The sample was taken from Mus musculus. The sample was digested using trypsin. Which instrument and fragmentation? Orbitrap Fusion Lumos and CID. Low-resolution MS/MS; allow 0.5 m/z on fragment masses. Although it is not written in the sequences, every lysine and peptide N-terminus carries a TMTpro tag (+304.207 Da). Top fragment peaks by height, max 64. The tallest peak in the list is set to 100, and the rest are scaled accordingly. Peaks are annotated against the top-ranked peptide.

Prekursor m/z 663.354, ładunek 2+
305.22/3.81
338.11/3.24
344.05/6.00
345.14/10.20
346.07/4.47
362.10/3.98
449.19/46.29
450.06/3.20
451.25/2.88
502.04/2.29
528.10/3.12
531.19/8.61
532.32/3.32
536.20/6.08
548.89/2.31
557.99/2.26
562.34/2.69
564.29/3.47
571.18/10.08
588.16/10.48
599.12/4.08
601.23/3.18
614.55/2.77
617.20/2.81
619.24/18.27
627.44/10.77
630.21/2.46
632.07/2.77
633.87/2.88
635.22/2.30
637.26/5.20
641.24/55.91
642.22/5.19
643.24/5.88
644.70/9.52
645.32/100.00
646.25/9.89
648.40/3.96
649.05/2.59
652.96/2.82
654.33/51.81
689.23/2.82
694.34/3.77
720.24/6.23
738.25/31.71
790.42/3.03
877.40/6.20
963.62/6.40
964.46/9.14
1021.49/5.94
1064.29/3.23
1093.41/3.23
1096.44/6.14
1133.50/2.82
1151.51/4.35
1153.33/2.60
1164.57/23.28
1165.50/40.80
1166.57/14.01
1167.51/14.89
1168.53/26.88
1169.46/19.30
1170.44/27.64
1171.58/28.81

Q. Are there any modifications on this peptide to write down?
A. No, none to report.

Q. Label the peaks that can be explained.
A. y5 at 588.16 | y6 +T at 689.23 | y7 +T at 790.42 | y8 +S at 877.40 | y9 +S at 964.46 | b1 +G at 362.10 | b2 +S at 449.19 | b3 +S at 536.20 | b4 +T at 637.26 | b5 +T at 738.25 | b7 +PQ at 963.62 | b9 +TS at 1151.51 | y5-NH3 at 571.18 | b4-H2O at 619.24 | b5-H2O at 720.24 | b9-H2O at 1133.50 | y3-H2O or y6^2 at 345.14 | p-H2O^2 at 654.33 | b2 M+1 at 450.06

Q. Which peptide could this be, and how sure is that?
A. GSSTTPQTSR
Est. probability: 99%